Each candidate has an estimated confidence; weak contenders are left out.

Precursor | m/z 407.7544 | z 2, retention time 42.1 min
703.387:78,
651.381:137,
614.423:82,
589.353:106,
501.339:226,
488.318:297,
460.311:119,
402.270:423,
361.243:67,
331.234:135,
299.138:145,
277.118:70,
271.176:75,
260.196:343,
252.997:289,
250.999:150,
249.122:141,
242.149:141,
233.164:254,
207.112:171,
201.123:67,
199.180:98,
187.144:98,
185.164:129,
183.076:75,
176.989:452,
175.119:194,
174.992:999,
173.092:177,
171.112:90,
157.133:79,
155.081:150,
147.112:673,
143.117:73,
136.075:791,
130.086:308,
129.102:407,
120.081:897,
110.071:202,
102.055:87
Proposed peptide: EALVAALK (99%)
Formula: C37H67N9O11
Monoisotopic mass: 813.4960 Da
Precursor error: -2.2 ppm
Intensity explained: 32%
Cleavages seen: 6 of 7
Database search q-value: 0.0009
From protein: Protein transport protein Sec31A (Sec31, A0A0B4LEZ1)
Taxon: Drosophila melanogaster
Precursor neutral mass: 813.494 Da
Peak annotations: 147.112 y1, 402.270 y4, 129.102 y1-H2O, 260.196 y2, 130.086 y1-NH3, 501.339 y5, 173.092 a2, 242.149 int. VAA, 331.234 y3, 102.055 a1, 614.423 y6, 183.076 b2-H2O

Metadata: Species: Drosophila melanogaster. Proteins were proteolysed with trypsin. The instrument was Q Exactive, and the fragmentation method was HCD.